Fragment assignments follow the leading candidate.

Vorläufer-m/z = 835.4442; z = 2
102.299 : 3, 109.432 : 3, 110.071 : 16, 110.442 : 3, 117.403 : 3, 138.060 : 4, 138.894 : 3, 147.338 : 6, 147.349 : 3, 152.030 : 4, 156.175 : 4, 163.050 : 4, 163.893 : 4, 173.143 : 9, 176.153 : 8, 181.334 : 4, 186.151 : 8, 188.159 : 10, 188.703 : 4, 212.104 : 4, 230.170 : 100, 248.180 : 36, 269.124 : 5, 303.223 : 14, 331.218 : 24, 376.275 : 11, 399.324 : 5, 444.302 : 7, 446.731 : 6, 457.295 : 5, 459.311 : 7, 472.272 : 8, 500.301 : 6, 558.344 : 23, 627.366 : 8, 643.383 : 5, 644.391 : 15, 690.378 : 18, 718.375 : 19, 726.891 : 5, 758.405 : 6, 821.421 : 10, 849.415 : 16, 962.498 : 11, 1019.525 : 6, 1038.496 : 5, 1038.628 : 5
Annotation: cleaved tag at 230.17 | a1 at 303.22 | b1 at 331.22 | y1 at 376.28 | b2 at 444.30 | y2-CH4SO at 459.31 | b3 at 558.34 | y4-CH4SO at 644.39 | y4-H2O at 690.38 | b4 at 718.38 | a5 at 821.42 | b5 at 849.42 | b6 at 962.50 | b7 at 1019.53
Assignment: (+229.16)-TLNC(+57.02)MIGQM(+15.99)K(+229.16)
Estimated confidence: very strong
Close rivals: none close
Elemental formula: C64[13C]8H126N16[15N]2O20S3
Calculated monoisotopic mass: 1668.8767 Da
Share of listed intensity explained: 57%
Species: Homo sapiens

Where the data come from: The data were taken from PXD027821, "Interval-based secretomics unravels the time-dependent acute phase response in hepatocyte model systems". Source organism: Homo sapiens. Conditions of this sample: material: secretome (cell culture supernatant). Enzymatic digestion was performed using trypsin. The data come from Q Exactive.